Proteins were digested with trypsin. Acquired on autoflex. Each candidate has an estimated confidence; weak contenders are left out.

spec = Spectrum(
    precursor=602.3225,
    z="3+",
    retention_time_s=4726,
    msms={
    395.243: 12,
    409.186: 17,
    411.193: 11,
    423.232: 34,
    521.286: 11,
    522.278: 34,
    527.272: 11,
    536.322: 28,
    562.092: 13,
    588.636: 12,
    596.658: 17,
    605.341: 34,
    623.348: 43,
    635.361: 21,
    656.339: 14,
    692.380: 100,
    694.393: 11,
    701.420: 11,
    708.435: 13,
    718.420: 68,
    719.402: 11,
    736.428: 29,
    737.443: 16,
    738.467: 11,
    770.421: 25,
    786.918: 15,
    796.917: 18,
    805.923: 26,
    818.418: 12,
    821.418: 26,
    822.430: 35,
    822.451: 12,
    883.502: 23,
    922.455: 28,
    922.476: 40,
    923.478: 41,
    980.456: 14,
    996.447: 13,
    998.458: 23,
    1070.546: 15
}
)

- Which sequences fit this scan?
  1) LTHAISIFTEGILMMK, probability 99%

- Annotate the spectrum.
  y3 at 409.186; y4 at 522.278; y5 at 635.361; y6 at 692.380; y7 at 821.418; y8 at 922.476; b4 at 423.232; b5 at 536.322; b6 at 623.348; b7 at 736.428; b8 at 883.502; y14-H2O 2+ at 786.918; b6-H2O at 605.341; b7-H2O at 718.420; a7 at 708.435; precursor-NH3 3+ at 596.658; y8 M+1 at 923.478